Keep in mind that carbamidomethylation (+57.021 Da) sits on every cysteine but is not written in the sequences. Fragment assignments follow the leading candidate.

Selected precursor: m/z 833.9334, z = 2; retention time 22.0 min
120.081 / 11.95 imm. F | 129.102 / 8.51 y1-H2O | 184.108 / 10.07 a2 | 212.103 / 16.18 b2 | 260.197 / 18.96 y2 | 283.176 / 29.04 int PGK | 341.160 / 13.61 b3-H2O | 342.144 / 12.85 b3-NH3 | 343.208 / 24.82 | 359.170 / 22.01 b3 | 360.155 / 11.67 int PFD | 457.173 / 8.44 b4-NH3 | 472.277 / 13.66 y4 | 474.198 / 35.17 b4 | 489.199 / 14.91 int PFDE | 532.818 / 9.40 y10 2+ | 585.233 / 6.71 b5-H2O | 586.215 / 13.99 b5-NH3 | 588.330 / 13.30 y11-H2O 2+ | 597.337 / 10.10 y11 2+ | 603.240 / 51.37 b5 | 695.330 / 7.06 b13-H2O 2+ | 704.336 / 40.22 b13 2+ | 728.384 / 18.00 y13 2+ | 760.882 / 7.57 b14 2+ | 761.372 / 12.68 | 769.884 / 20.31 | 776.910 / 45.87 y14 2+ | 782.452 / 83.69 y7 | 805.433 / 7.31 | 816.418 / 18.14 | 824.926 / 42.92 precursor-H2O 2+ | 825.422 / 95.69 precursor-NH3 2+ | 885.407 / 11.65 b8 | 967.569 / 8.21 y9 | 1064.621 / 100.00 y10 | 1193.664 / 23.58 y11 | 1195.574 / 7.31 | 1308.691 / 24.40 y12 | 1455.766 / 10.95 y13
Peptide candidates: {"NPFDEPGKPGRPDLK": 0.99}
Mods: none
Elemental formula: C74H115N21O23
Monoisotopic mass: 1665.8475 Da
Error: +2.9 ppm
Matched intensity: 90%
Bond coverage: 10 of 14
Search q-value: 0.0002
Protein match: non-specific serine/threonine protein kinase (PSYICH_LOCUS4557, A0A9P0CR31)
Species: Psylliodes chrysocephalus
Order not fixed by the main ion series: G7-K8, P9-R11, P12-D13

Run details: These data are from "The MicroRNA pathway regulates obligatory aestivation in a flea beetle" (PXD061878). Species sampled: Psylliodes chrysocephalus. Conditions of this sample: material: whole body, adult females (pool of 4). Digest: trypsin. Instrument used: Q Exactive. Fragmentation used: HCD.